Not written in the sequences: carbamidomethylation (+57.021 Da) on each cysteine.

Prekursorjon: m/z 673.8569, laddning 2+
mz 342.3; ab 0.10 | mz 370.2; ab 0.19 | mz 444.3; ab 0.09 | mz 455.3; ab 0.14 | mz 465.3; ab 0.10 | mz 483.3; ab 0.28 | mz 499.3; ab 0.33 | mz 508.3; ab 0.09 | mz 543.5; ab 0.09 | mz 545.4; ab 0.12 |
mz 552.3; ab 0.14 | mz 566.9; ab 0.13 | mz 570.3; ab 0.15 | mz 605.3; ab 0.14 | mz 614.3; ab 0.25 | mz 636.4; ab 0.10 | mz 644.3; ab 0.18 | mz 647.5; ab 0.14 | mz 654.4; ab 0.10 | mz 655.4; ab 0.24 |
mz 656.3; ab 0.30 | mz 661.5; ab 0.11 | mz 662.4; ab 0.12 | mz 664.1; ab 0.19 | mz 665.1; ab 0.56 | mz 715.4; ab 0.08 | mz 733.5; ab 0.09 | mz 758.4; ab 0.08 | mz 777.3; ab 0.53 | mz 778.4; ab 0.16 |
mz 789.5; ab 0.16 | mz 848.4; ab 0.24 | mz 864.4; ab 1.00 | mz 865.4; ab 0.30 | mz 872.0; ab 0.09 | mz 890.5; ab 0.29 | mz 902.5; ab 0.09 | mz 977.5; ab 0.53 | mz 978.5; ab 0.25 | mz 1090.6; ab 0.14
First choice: GAGALLSYDPNLR
Confidence: secure
Mods: none | Chemical formula: C59H95N17O19 | Monoisotopic mass: 1345.6990 Da | Backbone bonds with an ion: 6 of 12 | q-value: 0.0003 | Protein: fructokinase (KP509_06G039100, A0A8T2ULY2) | Taxon: Ceratopteris richardii | Order not fixed by the main ion series: G1-A4, P10-R13
Ions assigned: 864.4: y7 | 665.1: precursor-H2O(2+) | 777.3: y6 | 977.5: y8 | 499.3: y4 | 865.4: y7 iso1 | 483.3: b6 | 614.3: y5 | 978.5: y8 iso1 | 848.4: b9 | 370.2: b5 | 778.4: y6 iso1 | 570.3: b7 | 455.3: a6 | 552.3: b7-H2O | 1090.6: y9 | 465.3: b6-H2O | 733.5: b8 | 715.4: b8-H2O

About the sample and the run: The biological material was derived from Ceratopteris richardii. The sample: run type: fraction series; material: frond extract; extract: native extract, size exclusion chromatography. Enzyme: trypsin. Run on Orbitrap Fusion. Fragment m/z values are accurate only to about 0.5.